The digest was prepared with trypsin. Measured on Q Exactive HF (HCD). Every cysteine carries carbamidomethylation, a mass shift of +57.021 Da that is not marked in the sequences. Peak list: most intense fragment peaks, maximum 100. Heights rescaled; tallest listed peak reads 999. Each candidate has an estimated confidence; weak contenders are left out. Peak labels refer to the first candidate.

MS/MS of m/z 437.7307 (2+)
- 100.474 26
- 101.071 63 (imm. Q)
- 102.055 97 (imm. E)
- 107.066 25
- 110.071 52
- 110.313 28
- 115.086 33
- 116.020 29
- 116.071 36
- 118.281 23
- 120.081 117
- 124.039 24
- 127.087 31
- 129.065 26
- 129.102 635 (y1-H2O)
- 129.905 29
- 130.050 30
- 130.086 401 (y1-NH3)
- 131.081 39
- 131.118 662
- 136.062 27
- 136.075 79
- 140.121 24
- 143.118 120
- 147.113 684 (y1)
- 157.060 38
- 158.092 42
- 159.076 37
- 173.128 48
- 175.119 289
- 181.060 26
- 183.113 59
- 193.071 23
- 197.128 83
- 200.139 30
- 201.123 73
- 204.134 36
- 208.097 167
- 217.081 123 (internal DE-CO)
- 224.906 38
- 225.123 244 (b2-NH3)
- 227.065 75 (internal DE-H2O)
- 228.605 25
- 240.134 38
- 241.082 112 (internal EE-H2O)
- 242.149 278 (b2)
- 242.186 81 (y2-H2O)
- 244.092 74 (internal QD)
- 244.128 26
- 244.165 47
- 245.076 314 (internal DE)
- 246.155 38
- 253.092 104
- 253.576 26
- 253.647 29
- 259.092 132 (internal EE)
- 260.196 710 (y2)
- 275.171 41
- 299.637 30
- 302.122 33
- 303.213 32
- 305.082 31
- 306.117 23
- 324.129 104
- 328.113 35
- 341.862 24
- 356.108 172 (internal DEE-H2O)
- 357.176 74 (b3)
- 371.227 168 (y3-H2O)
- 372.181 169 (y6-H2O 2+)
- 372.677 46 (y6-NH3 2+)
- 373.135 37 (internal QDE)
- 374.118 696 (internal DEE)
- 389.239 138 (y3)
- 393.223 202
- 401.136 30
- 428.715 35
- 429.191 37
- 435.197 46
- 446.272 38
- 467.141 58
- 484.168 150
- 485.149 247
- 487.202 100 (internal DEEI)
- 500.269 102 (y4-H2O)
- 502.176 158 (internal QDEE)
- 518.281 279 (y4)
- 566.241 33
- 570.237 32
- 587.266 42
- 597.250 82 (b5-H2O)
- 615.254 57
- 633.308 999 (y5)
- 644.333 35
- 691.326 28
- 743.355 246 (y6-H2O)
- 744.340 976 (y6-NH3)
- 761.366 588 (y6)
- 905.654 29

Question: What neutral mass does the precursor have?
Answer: The calculation (m/z − 1.00728) × 2 returns 873.447 Da.

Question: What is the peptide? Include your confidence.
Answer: LQDEEIK
Confidence: 99%
Alternative assignments: nothing close

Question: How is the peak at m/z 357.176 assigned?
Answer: You are looking at b3 at m/z 357.176, which corresponds to the first 3 residues (LQD), charge 1+.

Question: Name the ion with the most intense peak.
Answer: That peak, m/z 633.308, is y5: the last 5 residues (DEEIK), charge 1+.